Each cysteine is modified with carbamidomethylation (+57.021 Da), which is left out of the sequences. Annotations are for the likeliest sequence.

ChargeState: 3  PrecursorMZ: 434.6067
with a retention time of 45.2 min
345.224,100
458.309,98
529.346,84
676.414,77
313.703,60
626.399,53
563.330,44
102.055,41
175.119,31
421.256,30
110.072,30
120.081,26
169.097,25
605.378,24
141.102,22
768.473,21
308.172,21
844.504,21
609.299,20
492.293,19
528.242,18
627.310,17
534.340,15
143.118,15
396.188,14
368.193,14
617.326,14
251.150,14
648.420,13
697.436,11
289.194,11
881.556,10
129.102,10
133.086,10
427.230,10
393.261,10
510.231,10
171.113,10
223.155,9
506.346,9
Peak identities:
175.119 → y1
345.224 → y3
458.309 → y4
529.346 → y5
626.399 → y6
313.703 → y6++
697.436 → y7
768.473 → y8
881.556 → y9
171.113 → b2
421.256 → b4
534.340 → b5
605.378 → b6
676.414 → b7
844.504 → b9
143.118 → a2
393.261 → a4
506.346 → a5
648.420 → a7
141.102 → AP-CO internal
169.097 → AP internal
223.155 → IH-CO internal
251.150 → IH internal
308.172 → GIH internal
110.072 → immonium H
What it could be:
  IGIHIAAPALGIR: 99%
Molecular formula: C60H104N18O14
Theoretical neutral mass: 1300.7979 Da
Precursor mass error: +0.3 ppm
Share of listed intensity explained: 75%
Bond coverage: 9 of 12
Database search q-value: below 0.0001
Protein match: RNB domain-containing ribonuclease (H16_A3163, Q0K6Y3)
Position in protein: 270-282
Precursor neutral mass: 1300.798 Da

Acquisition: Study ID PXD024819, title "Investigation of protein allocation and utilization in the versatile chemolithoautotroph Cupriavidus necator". The sample under study is from Cupriavidus necator H16. Recorded for this sample: strain: H16 (DSM 428); genome: GCA_000009285.2; material: whole cells; setting: chemostat steady state; medium: minimal medium, ammonium limitation (fructose carbon source); dilution rate: 0.20 per hour. The protease used was trypsin. Instrument: Q Exactive HF; fragmentation: HCD.